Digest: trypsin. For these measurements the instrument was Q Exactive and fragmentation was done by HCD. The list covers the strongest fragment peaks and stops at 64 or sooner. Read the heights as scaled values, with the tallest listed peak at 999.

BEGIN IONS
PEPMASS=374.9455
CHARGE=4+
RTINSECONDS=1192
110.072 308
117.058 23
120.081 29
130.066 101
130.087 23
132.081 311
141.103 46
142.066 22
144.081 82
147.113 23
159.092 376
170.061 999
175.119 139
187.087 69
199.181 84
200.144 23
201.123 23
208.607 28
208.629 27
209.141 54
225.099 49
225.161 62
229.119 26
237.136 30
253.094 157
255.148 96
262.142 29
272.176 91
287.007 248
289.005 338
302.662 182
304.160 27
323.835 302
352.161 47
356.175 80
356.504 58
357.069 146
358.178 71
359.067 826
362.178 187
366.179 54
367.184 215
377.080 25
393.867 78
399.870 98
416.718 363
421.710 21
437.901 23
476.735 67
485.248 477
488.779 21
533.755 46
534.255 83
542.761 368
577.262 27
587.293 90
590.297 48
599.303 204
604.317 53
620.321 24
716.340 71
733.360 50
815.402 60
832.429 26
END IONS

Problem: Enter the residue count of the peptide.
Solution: Number of residues: 12.

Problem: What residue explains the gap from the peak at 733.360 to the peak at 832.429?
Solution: The residue matching the gap of 99.069 is valine (V), residue mass 99.068.

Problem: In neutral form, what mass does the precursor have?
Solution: 1495.753 Da; that is (m/z − 1.00728) times 4.

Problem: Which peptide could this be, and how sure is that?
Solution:
1. WILDHVEGSRER: confident

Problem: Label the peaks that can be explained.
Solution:
mz,ion
110.072,imm. H
159.092,imm. W
175.119,y1
201.123,internal LD-28
209.141,internal HV-28
225.099,internal DH-28
229.119,internal LD
237.136,internal HV
253.094,internal DH
272.176,a2
302.662,y5(2+)
304.160,y2
323.835,y8(3+)
352.161,internal DHV
358.178,y6-18(2+)
362.178,y9(3+)
366.179,internal LDH
367.184,y6(2+)
399.870,y10(3+)
416.718,y7(2+)
476.735,y8-17(2+)
485.248,y8(2+)
533.755,y9-18(2+)
542.761,y9(2+)
587.293,y5-17
590.297,y10-18(2+)
599.303,y10(2+)
604.317,y5
716.340,y6-17
733.360,y6
815.402,y7-17
832.429,y7

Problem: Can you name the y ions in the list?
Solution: y1, y2, y5, y6, y7, y8, y9 and y10.

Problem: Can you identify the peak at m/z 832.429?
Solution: At m/z 832.429: y7, corresponding to the last 7 residues (VEGSRER), charge 1+.

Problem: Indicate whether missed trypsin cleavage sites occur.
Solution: 1, namely after R10.